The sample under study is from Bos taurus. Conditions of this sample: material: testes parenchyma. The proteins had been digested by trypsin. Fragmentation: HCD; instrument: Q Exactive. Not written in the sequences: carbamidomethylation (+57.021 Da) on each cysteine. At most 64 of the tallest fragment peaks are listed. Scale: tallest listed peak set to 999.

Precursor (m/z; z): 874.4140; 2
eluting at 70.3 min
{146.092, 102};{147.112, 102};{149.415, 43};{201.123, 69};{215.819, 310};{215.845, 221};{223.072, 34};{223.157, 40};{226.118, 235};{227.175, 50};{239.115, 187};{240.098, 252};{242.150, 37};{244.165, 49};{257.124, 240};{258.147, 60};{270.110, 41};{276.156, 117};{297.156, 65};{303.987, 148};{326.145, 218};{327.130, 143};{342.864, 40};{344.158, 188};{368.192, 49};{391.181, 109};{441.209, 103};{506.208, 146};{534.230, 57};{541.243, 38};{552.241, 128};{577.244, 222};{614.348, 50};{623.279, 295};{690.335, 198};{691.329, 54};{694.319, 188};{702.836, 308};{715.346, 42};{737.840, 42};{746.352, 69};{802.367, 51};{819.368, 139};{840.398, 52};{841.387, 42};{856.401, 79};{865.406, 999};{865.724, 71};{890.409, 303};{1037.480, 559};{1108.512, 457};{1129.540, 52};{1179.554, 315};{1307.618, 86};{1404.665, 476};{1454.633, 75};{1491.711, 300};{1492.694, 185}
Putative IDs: {"QQSPQAAFAELADDEK": "confident"}
Modifications: none; Molecular formula: C74H114N20O29; Monoisotopic mass: 1746.8061 Da; Precursor mass error: +4.2 ppm; Explained intensity: 79%; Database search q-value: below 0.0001; Source protein: t-SNARE domain containing 1 (TSNARE1, A0A3Q1MIK3); Species: Bos taurus; Observed mass: 1746.813 Da
Assigned peaks: 147.112 = y1, 276.156 = y2, 391.181 = y3, 506.208 = y4, 577.244 = y5, 690.335 = y6, 819.368 = y7, 890.409 = y8, 1037.480 = y9, 1108.512 = y10, 1179.554 = y11, 1307.618 = y12, 1404.665 = y13, 702.836 = y13^2+, 1491.711 = y14, 746.352 = y14^2+, 257.124 = b2, 344.158 = b3, 441.209 = b4, 258.147 = y2-H2O, 737.840 = y14-NH3^2+, 239.115 = b2-H2O, 240.098 = b2-NH3, 326.145 = b3-H2O, 327.130 = b3-NH3, 552.241 = b5-NH3, 623.279 = b6-NH3, 694.319 = b7-NH3, 840.398 = b8-H2O, 841.387 = b8-NH3, 865.406 = precursor-H2O^2+, 226.118 = internal PQ, 297.156 = internal PQA, 368.192 = internal PQAA